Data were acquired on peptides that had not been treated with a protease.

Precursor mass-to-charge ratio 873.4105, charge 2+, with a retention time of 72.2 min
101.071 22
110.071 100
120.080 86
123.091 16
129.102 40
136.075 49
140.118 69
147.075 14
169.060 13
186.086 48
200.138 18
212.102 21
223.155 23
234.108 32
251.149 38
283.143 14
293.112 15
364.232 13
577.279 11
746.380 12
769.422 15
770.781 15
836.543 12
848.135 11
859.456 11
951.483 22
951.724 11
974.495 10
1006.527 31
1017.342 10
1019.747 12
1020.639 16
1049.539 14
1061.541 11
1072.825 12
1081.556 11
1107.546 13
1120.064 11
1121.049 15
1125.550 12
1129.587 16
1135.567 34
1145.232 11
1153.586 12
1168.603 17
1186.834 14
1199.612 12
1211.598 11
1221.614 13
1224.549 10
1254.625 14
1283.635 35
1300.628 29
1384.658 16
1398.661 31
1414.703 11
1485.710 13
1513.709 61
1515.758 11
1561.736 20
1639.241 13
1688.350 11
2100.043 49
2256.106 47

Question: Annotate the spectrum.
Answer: 120.08 (immonium F) | 136.08 (immonium Y) | 186.09 (b2) | 1135.57 (y9) | 234.11 (y2) | 1006.53 (y8) | 101.07 (immonium Q) | 147.08 (y1) | 169.06 (b2-NH3) | 746.38 (y6) | 859.46 (y7)

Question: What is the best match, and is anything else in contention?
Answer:
1. GQYDFEFLRNLESQ: almost certain